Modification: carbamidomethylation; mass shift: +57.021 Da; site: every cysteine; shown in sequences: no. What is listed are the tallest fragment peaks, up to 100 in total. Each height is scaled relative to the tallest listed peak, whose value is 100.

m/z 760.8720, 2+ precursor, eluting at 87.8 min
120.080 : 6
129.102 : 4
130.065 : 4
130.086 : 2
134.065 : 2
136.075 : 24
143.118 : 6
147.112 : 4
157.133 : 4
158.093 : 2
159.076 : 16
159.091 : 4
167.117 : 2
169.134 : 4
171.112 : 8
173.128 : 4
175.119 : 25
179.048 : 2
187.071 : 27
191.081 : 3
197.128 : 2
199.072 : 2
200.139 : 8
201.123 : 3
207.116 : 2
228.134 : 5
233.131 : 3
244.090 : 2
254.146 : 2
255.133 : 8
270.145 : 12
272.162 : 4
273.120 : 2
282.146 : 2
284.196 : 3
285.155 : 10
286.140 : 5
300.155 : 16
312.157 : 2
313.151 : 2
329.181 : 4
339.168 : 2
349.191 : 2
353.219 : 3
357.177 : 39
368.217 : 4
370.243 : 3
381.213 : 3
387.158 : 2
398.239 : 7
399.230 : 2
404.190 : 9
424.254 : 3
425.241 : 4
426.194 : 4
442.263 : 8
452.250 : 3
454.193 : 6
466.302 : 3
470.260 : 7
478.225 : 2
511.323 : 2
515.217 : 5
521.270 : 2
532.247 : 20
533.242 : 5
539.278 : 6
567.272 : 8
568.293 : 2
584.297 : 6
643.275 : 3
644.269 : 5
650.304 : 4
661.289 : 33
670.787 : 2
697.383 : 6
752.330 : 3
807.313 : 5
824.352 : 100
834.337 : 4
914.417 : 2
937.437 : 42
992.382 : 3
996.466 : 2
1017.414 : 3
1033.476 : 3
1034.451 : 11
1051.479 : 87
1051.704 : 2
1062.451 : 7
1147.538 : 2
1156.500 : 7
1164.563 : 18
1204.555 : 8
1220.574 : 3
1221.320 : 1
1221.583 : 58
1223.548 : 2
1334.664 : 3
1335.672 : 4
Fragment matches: 136.075 -> immonium Y, 143.118 -> internal LG-CO, 158.093 -> y1-NH3, 159.076 -> a2, 171.112 -> internal LG, 175.119 -> y1, 187.071 -> b2, 200.139 -> internal LN-CO, 228.134 -> internal LN, 272.162 -> a3, 273.120 -> y2-NH3, 282.146 -> b3-H2O, 284.196 -> internal LGL, 285.155 -> internal GLN, 300.155 -> b3, 329.181 -> a4, 339.168 -> b4-H2O, 357.177 -> b4, 387.158 -> y3-NH3, 398.239 -> internal LGLN, 404.190 -> y3, 442.263 -> a5, 452.250 -> b5-H2O, 470.260 -> b5, 515.217 -> y4-NH3, 532.247 -> y4, 567.272 -> b6-NH3, 584.297 -> b6, 643.275 -> y5-H2O, 644.269 -> y5-NH3, 661.289 -> y5, 697.383 -> b7, 824.352 -> y6, 937.437 -> y7, 1033.476 -> y8-H2O, 1034.451 -> y8-NH3, 1051.479 -> y8, 1147.538 -> y9-NH3, 1164.563 -> y9, 1204.555 -> y10-NH3, 1221.583 -> y10, 1334.664 -> y11, 1335.672 -> y11 M+1
Top hit: DALGLNIYEQNDR (99%)
Explained intensity: 77% | Cleavages seen: 10 of 12 | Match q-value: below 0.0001 | From protein: Moesin (MSN, P26038) | Protein positions: 221-233 | Organism: Homo sapiens | Cleavage: one end was not made by the enzyme | Stretches of unproven order: D1-A2, N11-D12

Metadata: Sample origin: Homo sapiens. Sample details: material: L-PRF conditioned medium; extract: conditioned medium, 3 kDa ultrafiltration. Digestion of the proteins employed trypsin. Acquisition details: instrument LTQ Orbitrap Elite, fragmentation HCD.